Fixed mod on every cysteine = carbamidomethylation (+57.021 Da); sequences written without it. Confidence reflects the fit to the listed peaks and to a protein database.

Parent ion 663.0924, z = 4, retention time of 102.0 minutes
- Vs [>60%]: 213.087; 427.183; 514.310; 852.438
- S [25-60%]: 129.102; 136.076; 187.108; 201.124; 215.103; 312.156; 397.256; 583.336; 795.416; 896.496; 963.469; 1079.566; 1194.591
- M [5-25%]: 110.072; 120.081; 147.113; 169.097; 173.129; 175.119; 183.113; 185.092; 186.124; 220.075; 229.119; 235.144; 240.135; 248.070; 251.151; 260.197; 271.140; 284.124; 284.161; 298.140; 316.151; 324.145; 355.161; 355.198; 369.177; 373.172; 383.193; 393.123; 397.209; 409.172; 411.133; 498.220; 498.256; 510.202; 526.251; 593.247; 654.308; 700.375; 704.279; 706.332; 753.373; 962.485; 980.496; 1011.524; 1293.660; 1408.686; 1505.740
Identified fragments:
175.119 → y1 +R
514.310 → y4 +PNK
700.375 → y6 +AD
896.496 → y8 +PV
1011.524 → y9 +D
248.070 → b2 +CS
411.133 → b3 +Y
510.202 → b4 +V
393.123 → b3-H2O
220.075 → a2
120.081 → F immonium
136.076 → Y immonium
Putative peptide: CSYVVTNGLGVNVFKDPVADPNKR, 90%
Modifications: only the fixed ones
Elemental formula: C116H185N33O36S
Calculated mass: 2648.3381 Da
Precursor error: +0.9 ppm
Matched intensity: 19%
Bonds covered: 8 of 23
Taxon: Mus musculus
Precursor neutral mass: 2648.340 Da
Order not fixed by the main ion series: C1-S2, V5-K15, P17-V18, A19-D20, P21-K23

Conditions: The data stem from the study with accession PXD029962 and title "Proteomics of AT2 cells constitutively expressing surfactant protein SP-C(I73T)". The sample material stems from Mus musculus. Sample conditions: strain: C57BL/6J; material: isolated lung alveolar type 2 cells; genotype: Sftpc I73T knock-in (I73T/CreERT). The proteins were cleaved with trypsin. Which instrument and fragmentation? Q Exactive HF and HCD.